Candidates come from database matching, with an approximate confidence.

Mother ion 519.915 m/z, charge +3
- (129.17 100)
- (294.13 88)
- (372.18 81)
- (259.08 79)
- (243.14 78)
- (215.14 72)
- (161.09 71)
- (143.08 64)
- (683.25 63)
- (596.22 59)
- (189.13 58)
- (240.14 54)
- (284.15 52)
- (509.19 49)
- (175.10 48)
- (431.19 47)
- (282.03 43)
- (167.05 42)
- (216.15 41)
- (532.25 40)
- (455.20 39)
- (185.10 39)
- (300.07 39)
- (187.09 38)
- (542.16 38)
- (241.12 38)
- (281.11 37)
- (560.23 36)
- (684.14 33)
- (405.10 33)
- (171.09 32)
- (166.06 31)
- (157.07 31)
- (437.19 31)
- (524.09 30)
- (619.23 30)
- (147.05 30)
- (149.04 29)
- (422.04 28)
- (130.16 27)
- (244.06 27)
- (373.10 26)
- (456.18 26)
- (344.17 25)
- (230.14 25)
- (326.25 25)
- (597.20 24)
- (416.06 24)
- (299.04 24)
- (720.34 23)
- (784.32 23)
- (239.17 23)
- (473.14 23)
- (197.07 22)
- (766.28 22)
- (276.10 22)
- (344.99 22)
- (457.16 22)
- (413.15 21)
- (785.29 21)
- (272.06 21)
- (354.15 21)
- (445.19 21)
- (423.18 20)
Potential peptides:
1) STIEEITTSSSQKM[+15.9949]: 99%
Mods: oxidation on M14 | Chemical formula: C62H108N16O28S | Calculated monoisotopic mass: 1556.7240 Da | Explained intensity: 31% | Cleavages seen: 10 of 13 | Source protein: Alpha-internexin (Ina, P23565) | Protein positions: 492-505 | Residues whose order the peaks leave open: S1-T2, I3-E4, I6-T7
Ion assignments: 294.13 is y2; 161.09 is a2; 683.25 is y6; 596.22 is y5; 189.13 is b2; 284.15 is b3-H2O; 509.19 is y4; 431.19 is b4; 560.23 is b5; 684.14 is y6 13C; 171.09 is b2-H2O; 166.06 is y1; 422.04 is y3; 597.20 is y5 13C; 784.32 is y7; 766.28 is y7-H2O; 276.10 is y2-H2O; 413.15 is b4-H2O

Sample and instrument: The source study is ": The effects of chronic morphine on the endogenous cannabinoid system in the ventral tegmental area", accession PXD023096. Species of origin: Rattus norvegicus. Recorded on Orbitrap Fusion Lumos. The fragment scans are low resolution (about ±0.5 m/z).